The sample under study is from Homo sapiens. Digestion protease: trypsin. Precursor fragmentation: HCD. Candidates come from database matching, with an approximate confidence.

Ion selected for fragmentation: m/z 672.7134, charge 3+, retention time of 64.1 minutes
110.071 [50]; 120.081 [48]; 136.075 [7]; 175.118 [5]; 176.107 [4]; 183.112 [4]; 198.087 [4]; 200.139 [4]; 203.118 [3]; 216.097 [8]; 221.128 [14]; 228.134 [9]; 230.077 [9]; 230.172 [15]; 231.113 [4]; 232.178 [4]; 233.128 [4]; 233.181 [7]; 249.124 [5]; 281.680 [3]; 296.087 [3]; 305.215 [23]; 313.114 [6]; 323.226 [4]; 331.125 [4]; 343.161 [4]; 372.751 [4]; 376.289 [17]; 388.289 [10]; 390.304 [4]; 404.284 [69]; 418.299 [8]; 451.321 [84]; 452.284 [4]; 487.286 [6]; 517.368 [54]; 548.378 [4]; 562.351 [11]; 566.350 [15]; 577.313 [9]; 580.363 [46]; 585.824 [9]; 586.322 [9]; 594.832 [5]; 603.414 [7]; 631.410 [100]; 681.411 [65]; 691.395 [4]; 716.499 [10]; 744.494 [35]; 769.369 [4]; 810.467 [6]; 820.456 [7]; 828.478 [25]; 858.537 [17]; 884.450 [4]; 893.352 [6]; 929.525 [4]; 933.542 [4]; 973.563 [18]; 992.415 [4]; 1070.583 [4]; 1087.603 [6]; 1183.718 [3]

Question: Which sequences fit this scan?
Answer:
1. (+304.21)-VINLNDNTFTEK(+304.21) | 99%

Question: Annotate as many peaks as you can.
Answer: 451.321 -> y1; 580.363 -> y2; 681.411 -> y3; 828.478 -> y4; 929.525 -> y5; 404.284 -> b1; 517.368 -> b2; 631.410 -> b3; 744.494 -> b4; 858.537 -> b5; 973.563 -> b6; 1087.603 -> b7; 562.351 -> y2-H2O; 281.680 -> y2-H2O++; 810.467 -> y4-H2O; 1070.583 -> b7-NH3; 376.289 -> a1; 603.414 -> a3; 716.499 -> a4; 198.087 -> int. NT-H2O; 200.139 -> int. IN-CO; 216.097 -> int. NT; 221.128 -> int. TF-CO; 228.134 -> int. IN; 230.077 -> int. ND; 231.113 -> int. TF-H2O; 249.124 -> int. TF; 313.114 -> int. DNT-H2O; 331.125 -> int. DNT; 343.161 -> int. LND; 120.081 -> imm F; 305.215 -> cleaved tag

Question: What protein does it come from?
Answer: Ran GTPase-activating protein 1 (RANGAP1, P46060), residues 240 to 251.

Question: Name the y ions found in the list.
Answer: y1, y2, y3, y4 and y5.